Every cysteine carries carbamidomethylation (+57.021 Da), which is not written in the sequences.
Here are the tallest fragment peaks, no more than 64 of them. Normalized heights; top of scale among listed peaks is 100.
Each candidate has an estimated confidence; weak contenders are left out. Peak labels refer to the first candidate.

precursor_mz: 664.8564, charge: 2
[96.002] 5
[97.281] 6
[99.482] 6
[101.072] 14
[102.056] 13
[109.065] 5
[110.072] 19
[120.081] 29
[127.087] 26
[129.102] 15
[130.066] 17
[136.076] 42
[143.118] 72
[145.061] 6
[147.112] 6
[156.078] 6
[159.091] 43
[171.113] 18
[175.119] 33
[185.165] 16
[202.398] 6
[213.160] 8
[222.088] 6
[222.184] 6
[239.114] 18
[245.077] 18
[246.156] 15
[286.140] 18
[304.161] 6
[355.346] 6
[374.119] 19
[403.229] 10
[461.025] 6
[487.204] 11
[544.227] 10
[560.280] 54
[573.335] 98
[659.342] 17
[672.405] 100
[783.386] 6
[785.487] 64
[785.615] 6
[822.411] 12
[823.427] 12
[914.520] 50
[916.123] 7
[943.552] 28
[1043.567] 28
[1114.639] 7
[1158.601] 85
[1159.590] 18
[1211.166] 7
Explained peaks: imm(E) 102.056 | a2 143.118 | b2 171.113 | y1 175.119 | int IV-CO 185.165 | int IV 213.160 | int DE 245.077 | b3 286.140 | y2 304.161 | int DEE 374.119 | y3 403.229 | int DEEI 487.204 | b5 544.227 | y5 573.335 | y6 672.405 | y7 785.487 | y9 1043.567 | y10 1158.601
Proposed peptides:
1. AVDEEIVGLVER - 99%
Modifications: none | Cleavages seen: 8 of 11 | Order not fixed by the main ion series: A1-V2, G8-L9

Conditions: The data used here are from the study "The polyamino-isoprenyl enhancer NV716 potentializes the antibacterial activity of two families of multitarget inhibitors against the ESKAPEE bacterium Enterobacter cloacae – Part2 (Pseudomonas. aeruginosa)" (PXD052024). Sample origin: Pseudomonas aeruginosa BWHPSA046. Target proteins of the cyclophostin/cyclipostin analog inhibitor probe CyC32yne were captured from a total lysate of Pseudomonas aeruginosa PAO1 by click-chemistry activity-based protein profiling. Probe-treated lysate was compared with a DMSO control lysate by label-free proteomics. Conditions of this sample: strain: PAO1; material: total cell lysate; extract: streptavidin enrichment of desthiobiotin-clicked proteins. Enzyme: trypsin. Instrument | Q Exactive Plus. Fragments with a clear isotope pattern were recalculated as singly charged ions.